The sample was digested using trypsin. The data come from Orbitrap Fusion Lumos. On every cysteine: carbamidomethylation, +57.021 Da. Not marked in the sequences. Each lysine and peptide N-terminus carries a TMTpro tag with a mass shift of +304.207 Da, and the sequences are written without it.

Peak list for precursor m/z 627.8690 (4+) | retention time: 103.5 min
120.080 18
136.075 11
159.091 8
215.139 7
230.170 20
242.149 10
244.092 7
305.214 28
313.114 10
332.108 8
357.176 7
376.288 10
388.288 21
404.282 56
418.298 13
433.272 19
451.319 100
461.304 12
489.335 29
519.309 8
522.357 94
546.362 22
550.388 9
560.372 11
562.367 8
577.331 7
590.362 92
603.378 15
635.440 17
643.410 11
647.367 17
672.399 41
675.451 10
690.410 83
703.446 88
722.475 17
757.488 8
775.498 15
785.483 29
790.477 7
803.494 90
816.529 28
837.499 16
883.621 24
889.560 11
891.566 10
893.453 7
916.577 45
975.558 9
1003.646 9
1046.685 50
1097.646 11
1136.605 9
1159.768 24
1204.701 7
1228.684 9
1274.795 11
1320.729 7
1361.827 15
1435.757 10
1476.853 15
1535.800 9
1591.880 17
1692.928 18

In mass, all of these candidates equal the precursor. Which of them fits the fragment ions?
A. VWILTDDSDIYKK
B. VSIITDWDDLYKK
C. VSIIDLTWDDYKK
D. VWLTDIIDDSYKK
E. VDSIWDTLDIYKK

Result: A, VWILTDDSDIYKK.

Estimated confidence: secure, 99%
Ion assignments:
- 136.08: immonium Y
- 159.09: immonium W
- 215.14: int(LT)
- 305.21: intact tag
- 332.11: int(TDD)
- 376.29: a1
- 404.28: b1
- 451.32: y1
- 562.37: a2
- 590.36: b2
- 675.45: a3
- 703.45: b3
- 816.53: b4
- 883.62: y2
- 1046.69: y3
- 1159.77: y4
- 1274.80: y5
- 1361.83: y6
- 1476.85: y7
- 1591.88: y8
- 1692.93: y9